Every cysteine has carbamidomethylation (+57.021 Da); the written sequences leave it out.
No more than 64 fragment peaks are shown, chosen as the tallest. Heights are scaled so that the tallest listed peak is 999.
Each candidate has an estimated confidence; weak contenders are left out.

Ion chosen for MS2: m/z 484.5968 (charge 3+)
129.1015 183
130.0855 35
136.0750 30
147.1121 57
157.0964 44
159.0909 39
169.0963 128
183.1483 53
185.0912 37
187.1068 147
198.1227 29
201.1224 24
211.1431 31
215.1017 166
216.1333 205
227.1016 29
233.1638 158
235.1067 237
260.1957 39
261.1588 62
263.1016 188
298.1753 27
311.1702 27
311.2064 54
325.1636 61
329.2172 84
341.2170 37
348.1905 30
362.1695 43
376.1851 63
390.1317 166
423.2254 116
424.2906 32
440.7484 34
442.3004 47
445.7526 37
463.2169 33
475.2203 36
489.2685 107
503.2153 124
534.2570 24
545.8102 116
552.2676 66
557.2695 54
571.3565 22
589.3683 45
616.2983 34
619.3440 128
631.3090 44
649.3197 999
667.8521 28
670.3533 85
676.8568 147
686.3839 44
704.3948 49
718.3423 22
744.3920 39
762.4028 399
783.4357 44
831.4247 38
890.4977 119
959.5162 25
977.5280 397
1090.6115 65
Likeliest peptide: VDFLSKLPEM[Dioxidation]LK
Certainty: fairly high, 90%
Mods: dioxidation on M10
Molecular formula: C66H110N14O20S
Precursor mass error: -3.8 ppm
Cleavages seen: 11 of 11
Protein match: Glutathione S-transferase class-mu 26 kDa isozyme (P08515)
Location: 120-131
Organism: Schistosoma japonicum
Residues whose order the peaks leave open: none
Fragment assignments: y5 at 649.3197; y6 at 762.4028; y8 at 977.5280; internal-DF-CO at 235.1067; internal-SK at 216.1333; internal-DF at 263.1016; y1-H2O at 129.1015; b2 at 215.1017; internal-PEM[Dioxidation] at 390.1317; internal-FL-CO at 233.1638; y11++ at 676.8568; a2 at 187.1068; y10++ at 619.3440; internal-LPEM[Dioxidation] at 503.2153; y7 at 890.4977; y9++ at 545.8102; y3 at 423.2254; y8++ at 489.2685; internal-LSK at 329.2172; y4 at 552.2676; y9 at 1090.6115; internal-DFL at 376.1851; internal-FL at 261.1588; y5++ at 325.1636; y1 at 147.1121; internal-LSK-H2O at 311.2064; internal-LP-CO at 183.1483; internal-LSKL at 442.3004; y5-H2O at 631.3090; b3 at 362.1695; y6-H2O at 744.3920; y2 at 260.1957; y7++ at 445.7526; y1-NH3 at 130.0855; internal-DFLS at 463.2169; internal-LP at 211.1431; internal-FLS at 348.1905; internal-SK-H2O at 198.1227; internal-PE at 227.1016; y11-H2O++ at 667.8521; y8-H2O at 959.5162; y4-H2O at 534.2570; internal-LS at 201.1224

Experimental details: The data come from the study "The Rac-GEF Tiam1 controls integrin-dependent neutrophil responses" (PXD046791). Origin (species): Mus musculus. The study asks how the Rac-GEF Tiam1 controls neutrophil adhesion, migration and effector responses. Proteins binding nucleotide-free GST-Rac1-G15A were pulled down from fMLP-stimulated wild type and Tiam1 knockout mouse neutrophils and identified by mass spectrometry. Conditions of this sample: material: neutrophils; treatment: fMLP; bait GST-Rac1-G15A; extract: GST-Rac1-G15A pull-down, high-pH reversed-phase fractions. Proteolysis: trypsin. The instrument in this experiment was Orbitrap Fusion Lumos; ions were fragmented by HCD.